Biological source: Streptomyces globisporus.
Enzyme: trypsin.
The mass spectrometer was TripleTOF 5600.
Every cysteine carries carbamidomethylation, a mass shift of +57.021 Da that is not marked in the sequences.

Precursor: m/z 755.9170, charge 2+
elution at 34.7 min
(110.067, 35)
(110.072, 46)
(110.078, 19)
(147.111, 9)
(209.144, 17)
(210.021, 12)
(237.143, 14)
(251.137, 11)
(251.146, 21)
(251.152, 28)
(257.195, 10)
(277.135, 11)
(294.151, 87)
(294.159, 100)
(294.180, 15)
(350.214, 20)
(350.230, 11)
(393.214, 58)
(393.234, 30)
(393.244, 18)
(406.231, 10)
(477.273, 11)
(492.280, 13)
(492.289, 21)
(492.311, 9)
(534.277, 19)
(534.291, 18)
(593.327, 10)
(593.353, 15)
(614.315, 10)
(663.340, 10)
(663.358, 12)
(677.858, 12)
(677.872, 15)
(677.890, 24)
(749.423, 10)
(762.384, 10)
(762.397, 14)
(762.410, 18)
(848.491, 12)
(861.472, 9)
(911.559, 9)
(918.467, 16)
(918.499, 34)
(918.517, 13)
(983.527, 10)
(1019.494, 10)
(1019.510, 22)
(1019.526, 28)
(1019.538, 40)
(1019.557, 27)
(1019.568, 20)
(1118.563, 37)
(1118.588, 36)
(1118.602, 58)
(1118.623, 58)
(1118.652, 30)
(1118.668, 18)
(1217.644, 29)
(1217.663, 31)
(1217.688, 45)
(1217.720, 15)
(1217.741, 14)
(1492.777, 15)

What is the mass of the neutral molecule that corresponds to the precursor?
The calculation (m/z − 1.00728) × 2 returns 1509.819 Da.

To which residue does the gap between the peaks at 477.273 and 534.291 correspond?
Spacing 57.018 -> glycine (G), residue mass 57.021.

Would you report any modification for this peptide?
Yes, it carries carbamylation on the N-terminus.

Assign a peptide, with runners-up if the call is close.
  (carb)-IHVVTGVVEGAASTK: 0.85

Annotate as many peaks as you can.
| m/z | ion |
|---|---|
| 110.07 | imm H |
| 147.11 | y1 |
| 294.16 | b2 |
| 406.23 | y4 |
| 477.27 | y5 |
| 492.29 | b4 |
| 534.29 | y6 |
| 663.34 | y7 |
| 677.87 | y14²⁺ |
| 749.42 | b7 |
| 762.40 | y8 |
| 848.49 | b8 |
| 861.47 | y9 |
| 918.50 | y10 |
| 1019.54 | y11 |
| 1118.60 | y12 |
| 1217.66 | y13 |

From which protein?
Large ribosomal subunit protein uL4 (rplD, A0ABM9GSW8), residues 123 to 137.

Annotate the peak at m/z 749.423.
The peak at m/z 749.423 belongs to b7, i.e. the first 7 residues (IHVVTGV), charge 1+.

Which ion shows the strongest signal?
The peak at m/z 294.159 is b2: the first 2 residues (IH), charge 1+.

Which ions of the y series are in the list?
y1, y4, y5, y6, y7, y8, y9, y10, y11, y12, y13 and y14.